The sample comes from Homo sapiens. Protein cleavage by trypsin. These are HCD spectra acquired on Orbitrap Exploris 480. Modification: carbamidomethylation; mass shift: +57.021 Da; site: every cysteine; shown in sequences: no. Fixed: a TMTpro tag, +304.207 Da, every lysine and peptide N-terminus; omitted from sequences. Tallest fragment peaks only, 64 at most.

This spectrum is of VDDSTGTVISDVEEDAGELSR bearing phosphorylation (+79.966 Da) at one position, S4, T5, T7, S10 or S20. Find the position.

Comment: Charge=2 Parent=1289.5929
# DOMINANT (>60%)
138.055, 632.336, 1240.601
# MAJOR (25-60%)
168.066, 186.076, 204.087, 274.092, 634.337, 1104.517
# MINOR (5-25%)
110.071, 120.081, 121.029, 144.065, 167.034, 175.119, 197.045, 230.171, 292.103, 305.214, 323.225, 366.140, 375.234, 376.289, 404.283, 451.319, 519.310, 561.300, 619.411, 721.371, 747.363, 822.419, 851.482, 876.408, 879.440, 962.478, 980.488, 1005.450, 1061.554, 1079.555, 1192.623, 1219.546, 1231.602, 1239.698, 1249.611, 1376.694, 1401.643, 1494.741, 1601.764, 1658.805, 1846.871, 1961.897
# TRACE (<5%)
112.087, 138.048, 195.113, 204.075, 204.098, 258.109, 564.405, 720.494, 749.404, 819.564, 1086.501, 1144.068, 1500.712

Placement on S10 fits b7 at 980.488 and b8 at 1079.555; placement on T7 does not. A modification at S10 accounts for b5 at 822.419, b7 at 980.488 and b8 at 1079.555, whereas one at T5 does not. Agreement with b4 at 721.371, b7 at 980.488 and b8 at 1079.555 is found for S10 but not for S4. VDDSTGTVIS(+79.97)DVEEDAGELSR, with S10 as the site.

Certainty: secure, 99%
Peak labels: 1240.601 [precursor-H3PO4^2+], 632.336 [y6], 634.337 [b3], 1104.517 [y10], 404.283 [b1], 519.310 [b2], 980.488 [b7], 1079.555 [b8], 1401.643 [y13-H3PO4], 305.214 [tag ion], 747.363 [y7], 1846.871 [y18-H3PO4], 876.408 [y8], 376.289 [a1], 375.234 [y3], 175.119 [y1], 1005.450 [y9], 1219.546 [y11], 721.371 [b4], 1376.694 [b11-H3PO4], 962.478 [b7-H2O], 822.419 [b5], 879.440 [b6], 1961.897 [y19-H3PO4], 1061.554 [b8-H2O], 1601.764 [y15-H3PO4], 561.300 [y5], 1086.501 [y10-H2O], 1500.712 [y14-H3PO4], 112.087 [R-NH3 immonium], 258.109 [internal-AGE]